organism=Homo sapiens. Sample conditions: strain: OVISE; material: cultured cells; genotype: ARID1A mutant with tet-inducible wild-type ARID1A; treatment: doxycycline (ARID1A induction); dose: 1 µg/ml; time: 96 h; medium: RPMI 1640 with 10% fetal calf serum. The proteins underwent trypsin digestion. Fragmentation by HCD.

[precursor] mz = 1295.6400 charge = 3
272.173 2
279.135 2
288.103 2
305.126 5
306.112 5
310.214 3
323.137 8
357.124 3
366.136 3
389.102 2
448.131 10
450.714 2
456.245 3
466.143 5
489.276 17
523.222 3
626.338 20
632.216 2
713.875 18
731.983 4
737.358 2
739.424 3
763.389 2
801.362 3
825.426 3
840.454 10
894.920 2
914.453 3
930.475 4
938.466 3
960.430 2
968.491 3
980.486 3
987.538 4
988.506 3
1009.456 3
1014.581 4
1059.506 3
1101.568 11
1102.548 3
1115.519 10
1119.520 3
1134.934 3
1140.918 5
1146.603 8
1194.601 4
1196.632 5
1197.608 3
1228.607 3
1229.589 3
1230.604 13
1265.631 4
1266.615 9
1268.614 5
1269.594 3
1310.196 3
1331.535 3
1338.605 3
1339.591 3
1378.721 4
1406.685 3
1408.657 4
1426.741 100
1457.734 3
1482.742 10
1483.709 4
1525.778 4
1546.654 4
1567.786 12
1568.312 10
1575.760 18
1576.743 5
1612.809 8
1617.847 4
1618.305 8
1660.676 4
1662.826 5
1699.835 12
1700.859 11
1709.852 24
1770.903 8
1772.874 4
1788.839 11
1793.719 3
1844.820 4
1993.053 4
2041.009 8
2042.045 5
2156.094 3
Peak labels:
288.103	b3-18
306.112	b3
448.131	b4-18
456.245	int PSTGL
466.143	b4
489.276	y5
626.338	y6
632.216	b6-18
713.875	y13^2
739.424	y7
840.454	y8
987.538	y9
1101.568	y10
1146.603	y22^2
1230.604	y11
1266.615	y36^3
1269.594	b25-18^2
1310.196	y25^2
1426.741	y13
1482.742	y28^2
1567.786	y30^2
1618.305	y31^2
1770.903	y17
2042.045	y20
Sequence: SMSC[Carbamidomethyl]PSTGLTEDILTHIGN[Deamidated]VASSVPVENFTIHGGLSR, fair, 80%; alternatively SMSC[Carbamidomethyl]PSTGLTEDILTHIGNVASSVPVENFTIHGGLSR at M+1, speculative, 10%
Deamidation and a 13C precursor both add about 1 Da.
Organism: Homo sapiens; Neutral mass: 3883.898 Da